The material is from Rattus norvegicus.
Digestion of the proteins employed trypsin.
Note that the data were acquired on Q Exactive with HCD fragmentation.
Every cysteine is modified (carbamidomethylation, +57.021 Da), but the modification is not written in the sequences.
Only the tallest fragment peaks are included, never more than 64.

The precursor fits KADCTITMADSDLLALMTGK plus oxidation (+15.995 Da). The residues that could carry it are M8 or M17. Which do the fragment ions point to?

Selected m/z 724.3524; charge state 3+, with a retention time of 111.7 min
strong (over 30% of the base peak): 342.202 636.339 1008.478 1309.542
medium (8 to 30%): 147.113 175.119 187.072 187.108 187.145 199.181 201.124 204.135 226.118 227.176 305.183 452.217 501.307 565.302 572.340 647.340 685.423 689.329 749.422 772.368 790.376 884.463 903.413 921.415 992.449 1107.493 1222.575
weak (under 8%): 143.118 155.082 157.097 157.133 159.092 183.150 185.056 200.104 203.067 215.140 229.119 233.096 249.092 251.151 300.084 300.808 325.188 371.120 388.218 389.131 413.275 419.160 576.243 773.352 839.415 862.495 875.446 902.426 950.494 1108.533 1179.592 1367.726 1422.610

Judged by y6 at 636.339, y7 at 749.422 and b12 at 1309.542, the fit is to M17 and not to M8. The answer is M17, corresponding to KADCTITMADSDLLALM(+15.99)TGK.

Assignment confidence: secure, 99%
Marked peaks: {"int. DLL": 342.202, "y6": 636.339, "b12": 1309.542, "y7": 749.422, "b7": 790.376, "int. LL-28": 199.181, "b6": 689.329, "y4": 452.217, "b8": 921.415, "int. LL": 227.176, "y5": 565.302, "y6-64": 572.340, "y7-64": 685.423, "y3": 305.183, "y2-17": 187.108, "b7-18": 772.368, "b10": 1107.493, "y1": 147.113, "y2": 204.135, "int. AD": 187.072, "b8-18": 903.413, "int. DL-28": 201.124, "int. TI-28": 187.145, "b9": 992.449, "int. TM": 233.096, "int. ADSD": 389.131, "y4-64": 388.218, "b5": 576.243, "b7-17": 773.352, "b13": 1422.610, "y11": 1179.592, "int. M(+15.99)T": 249.092, "int. TI": 215.140, "int. DS-18": 185.056, "int. DS": 203.067, "int. DL": 229.119, "int. TMAD": 419.160}